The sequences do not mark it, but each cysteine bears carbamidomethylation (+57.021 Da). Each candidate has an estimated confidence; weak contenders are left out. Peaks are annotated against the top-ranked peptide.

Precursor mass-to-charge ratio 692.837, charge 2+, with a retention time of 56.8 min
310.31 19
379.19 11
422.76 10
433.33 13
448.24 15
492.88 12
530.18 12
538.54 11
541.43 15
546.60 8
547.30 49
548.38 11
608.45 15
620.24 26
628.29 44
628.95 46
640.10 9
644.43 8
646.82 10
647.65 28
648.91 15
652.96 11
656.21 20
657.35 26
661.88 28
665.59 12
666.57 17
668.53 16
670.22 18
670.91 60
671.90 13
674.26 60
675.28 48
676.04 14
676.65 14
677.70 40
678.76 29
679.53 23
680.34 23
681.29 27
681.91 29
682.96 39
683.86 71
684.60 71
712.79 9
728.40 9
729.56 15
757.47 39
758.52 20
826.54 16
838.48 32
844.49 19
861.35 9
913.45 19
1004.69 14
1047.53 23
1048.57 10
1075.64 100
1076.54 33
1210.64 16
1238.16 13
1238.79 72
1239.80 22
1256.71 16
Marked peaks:
mz,ion
310.31,y2
628.29,y5
838.48,y7
433.33,b3
547.30,b4
644.43,b5
757.47,b6
844.49,b7
1075.64,b9
826.54,b7-H2O
1047.53,a9
541.43,y4 or y9-H2O++
1210.64,y10-H2O or a10
683.86,prec-H2O++
548.38,b4 M+1
758.52,b6 M+1
1076.54,b9 M+1
Potential peptides: {"REFNPLSCAYK": "99%"}
Molecular formula: C61H93N17O18S
Monoisotopic mass: 1383.6605 Da
Cleavages seen: 6 of 10
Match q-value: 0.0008
Organism: Saccharomyces cerevisiae
Measured neutral mass: 1383.659 Da

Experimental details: Organism of origin: Saccharomyces cerevisiae. The sample: material: mother cells; treatment: alpha-factor synchronization; time: one cell cycle after G1 release; fraction: fraction 22. Cleaved with trypsin. Instrument = LTQ Orbitrap. Fragment tolerance: 0.5 m/z.